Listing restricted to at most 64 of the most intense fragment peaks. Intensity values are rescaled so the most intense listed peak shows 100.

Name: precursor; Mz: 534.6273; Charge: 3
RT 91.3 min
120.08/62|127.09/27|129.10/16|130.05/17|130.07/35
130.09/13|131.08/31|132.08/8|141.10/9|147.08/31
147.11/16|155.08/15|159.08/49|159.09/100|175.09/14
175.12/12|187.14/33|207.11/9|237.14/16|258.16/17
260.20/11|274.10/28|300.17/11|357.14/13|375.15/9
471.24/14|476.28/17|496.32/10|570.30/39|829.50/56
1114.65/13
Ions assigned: y1 +K 147.11, y2 +L 260.20, y4 +HV 496.32, y7 +SFV 829.50, y9 +WV 1114.65, b2 +TG 159.08, b3 +D 274.10, b4 +T 375.15, y1-H2O 129.10, y1-NH3 130.09, b4-H2O 357.14, a2 131.08, int. VH 237.14, int. IW 300.17, immonium F 120.08, immonium W 159.09
Ranked matches:
* TGDTIWVSFVHVLK (99%)
Modifications: none
Elemental formula: C76H116N18O20
Calculated mass: 1600.8613 Da
Bonds covered: 8 of 13
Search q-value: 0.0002
Measured neutral mass: 1600.860 Da
Order not shown by the fragments: T1-G2, W6-V7, S8-V10, H11-V12

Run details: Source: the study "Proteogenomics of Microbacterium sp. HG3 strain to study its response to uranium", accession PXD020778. The sample was obtained from Microbacterium sp. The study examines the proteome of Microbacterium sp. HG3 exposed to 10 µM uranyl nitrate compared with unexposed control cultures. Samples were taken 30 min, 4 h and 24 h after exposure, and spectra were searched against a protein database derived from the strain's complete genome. The protein sample was treated with trypsin for digestion. Acquisition was done on Q Exactive HF.